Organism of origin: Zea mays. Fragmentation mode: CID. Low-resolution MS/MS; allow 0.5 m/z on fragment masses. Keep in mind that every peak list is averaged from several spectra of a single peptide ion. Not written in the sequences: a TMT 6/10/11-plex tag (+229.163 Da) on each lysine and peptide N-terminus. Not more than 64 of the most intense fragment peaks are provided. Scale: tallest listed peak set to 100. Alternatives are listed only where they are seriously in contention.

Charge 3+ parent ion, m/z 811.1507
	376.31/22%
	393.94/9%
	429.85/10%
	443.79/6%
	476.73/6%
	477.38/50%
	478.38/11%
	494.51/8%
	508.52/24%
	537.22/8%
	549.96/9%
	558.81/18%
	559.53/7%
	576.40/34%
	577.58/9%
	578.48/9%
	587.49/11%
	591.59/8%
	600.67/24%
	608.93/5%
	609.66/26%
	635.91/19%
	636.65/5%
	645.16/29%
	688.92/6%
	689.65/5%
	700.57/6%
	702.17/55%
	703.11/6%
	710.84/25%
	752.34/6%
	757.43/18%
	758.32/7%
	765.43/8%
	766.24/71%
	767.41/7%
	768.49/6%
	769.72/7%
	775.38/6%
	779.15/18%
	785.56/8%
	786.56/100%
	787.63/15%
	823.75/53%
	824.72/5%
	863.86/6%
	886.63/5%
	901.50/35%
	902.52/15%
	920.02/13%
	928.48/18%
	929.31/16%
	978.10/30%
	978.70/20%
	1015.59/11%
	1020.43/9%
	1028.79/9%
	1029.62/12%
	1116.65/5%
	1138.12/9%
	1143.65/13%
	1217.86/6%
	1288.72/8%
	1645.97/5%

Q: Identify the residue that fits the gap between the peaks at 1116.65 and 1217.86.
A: A difference of 101.21 is observed; it matches threonine (T), residue mass 101.05.

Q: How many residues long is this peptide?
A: 16 residues in total.

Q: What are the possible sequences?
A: KLSVETTANQDPLVTK
Probability: 0.99

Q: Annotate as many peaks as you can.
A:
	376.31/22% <y1>
	393.94/9% <y5^2+>
	429.85/10% <none>
	443.79/6% <b4^2+>
	476.73/6% <none>
	477.38/50% <y2>
	478.38/11% <y2 isotope>
	494.51/8% <none>
	508.52/24% <b5^2+>
	537.22/8% <none>
	549.96/9% <none>
	558.81/18% <b6^2+>
	559.53/7% <none>
	576.40/34% <y3>
	577.58/9% <y3 isotope>
	578.48/9% <none>
	587.49/11% <b1>
	591.59/8% <none>
	600.67/24% <none>
	608.93/5% <none>
	609.66/26% <b7^2+>
	635.91/19% <b8-H2O^2+>
	636.65/5% <none>
	645.16/29% <b8^2+>
	688.92/6% <none>
	689.65/5% <y4>
	700.57/6% <b2>
	702.17/55% <b9^2+>
	703.11/6% <none>
	710.84/25% <none>
	752.34/6% <none>
	757.43/18% <b10-NH3^2+ or b10-H2O^2+>
	758.32/7% <none>
	765.43/8% <none>
	766.24/71% <b10^2+>
	767.41/7% <none>
	768.49/6% <none>
	769.72/7% <none>
	775.38/6% <none>
	779.15/18% <none>
	785.56/8% <none>
	786.56/100% <y5>
	787.63/15% <none>
	823.75/53% <b11^2+>
	824.72/5% <none>
	863.86/6% <none>
	886.63/5% <b4>
	901.50/35% <y6>
	902.52/15% <y6 isotope>
	920.02/13% <b13-NH3^2+ or b13-H2O^2+>
	928.48/18% <b13^2+>
	929.31/16% <none>
	978.10/30% <b14^2+>
	978.70/20% <none>
	1015.59/11% <b5>
	1020.43/9% <none>
	1028.79/9% <b15^2+>
	1029.62/12% <y7>
	1116.65/5% <b6>
	1138.12/9% <none>
	1143.65/13% <y8>
	1217.86/6% <b7>
	1288.72/8% <b8>
	1645.97/5% <b11>

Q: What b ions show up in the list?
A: b1, b2, b4, b5, b6, b7, b8, b9, b10, b11, b13, b14 and b15.

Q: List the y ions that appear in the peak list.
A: y1, y2, y3, y4, y5, y6, y7 and y8.

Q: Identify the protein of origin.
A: Superoxide dismutase [Mn] 3.2, mitochondrial (SODA.1, P41978), residues 167 to 182; the same sequence is also encoded elsewhere (other genes: 1).